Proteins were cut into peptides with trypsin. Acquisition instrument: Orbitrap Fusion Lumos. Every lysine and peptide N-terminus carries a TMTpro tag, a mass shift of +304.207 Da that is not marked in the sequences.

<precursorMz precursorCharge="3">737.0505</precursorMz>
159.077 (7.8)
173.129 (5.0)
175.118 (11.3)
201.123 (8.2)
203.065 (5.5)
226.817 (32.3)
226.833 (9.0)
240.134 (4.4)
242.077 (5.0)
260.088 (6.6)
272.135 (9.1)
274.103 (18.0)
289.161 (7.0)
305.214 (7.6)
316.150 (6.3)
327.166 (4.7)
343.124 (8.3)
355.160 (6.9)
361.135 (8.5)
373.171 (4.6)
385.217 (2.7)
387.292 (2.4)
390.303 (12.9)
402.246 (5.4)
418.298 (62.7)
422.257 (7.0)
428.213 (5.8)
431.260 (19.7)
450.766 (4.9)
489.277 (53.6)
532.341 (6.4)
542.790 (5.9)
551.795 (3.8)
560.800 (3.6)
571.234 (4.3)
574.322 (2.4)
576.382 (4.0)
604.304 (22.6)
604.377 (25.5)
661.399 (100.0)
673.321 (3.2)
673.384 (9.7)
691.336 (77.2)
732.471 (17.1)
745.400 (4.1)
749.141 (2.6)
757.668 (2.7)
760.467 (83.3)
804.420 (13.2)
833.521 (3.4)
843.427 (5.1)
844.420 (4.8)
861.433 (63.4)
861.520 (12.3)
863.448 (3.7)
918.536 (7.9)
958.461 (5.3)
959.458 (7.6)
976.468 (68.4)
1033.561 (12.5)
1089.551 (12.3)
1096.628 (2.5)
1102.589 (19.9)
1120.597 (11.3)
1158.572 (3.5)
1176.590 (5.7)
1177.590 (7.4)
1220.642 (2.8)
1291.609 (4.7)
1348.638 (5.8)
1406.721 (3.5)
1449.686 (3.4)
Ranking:
1. IWGVTGDSLN(deam)GLSDSLNR, probability 99%
Mods: deamidation on N10 | Formula: C89[13C]7H154N24[15N]2O33 | Calculated monoisotopic mass: 2208.1347 Da | Precursor mass error: -2.3 ppm | Matched intensity: 77% | Bonds covered: 16 of 17
Fragment matches:
b3: 661.399
b4: 760.467
y6: 691.336
y9: 976.468
b1: 418.298
y4: 489.277
b2: 604.377
y5: 604.304
b8-H2O: 1102.589
int. TGD: 274.103
a4: 732.471
y7: 804.420
a1: 390.303
b7: 1033.561
y10: 1089.551
b5: 861.520
b8: 1120.597
y1: 175.118
y2-NH3: 272.135
int. TGDS: 361.135
int. VT: 201.123
b6: 918.536
int. TG: 159.077
cleaved tag: 305.214
y11 iso1: 1177.590
y2: 289.161
int. GDS: 260.088
int. DSL: 316.150
y13: 1348.638
y11: 1176.590
int. DS: 203.065
y3: 402.246
y9-H2O: 958.461
y8-H2O: 843.427
int. VT-CO: 173.129
int. GDS-H2O: 242.077
y8-NH3: 844.420
y12: 1291.609
int. VTGD: 373.171
a2: 576.382
y11-H2O: 1158.572
y14: 1449.686
a5: 833.521
y6-H2O: 673.321
y3-NH3: 385.217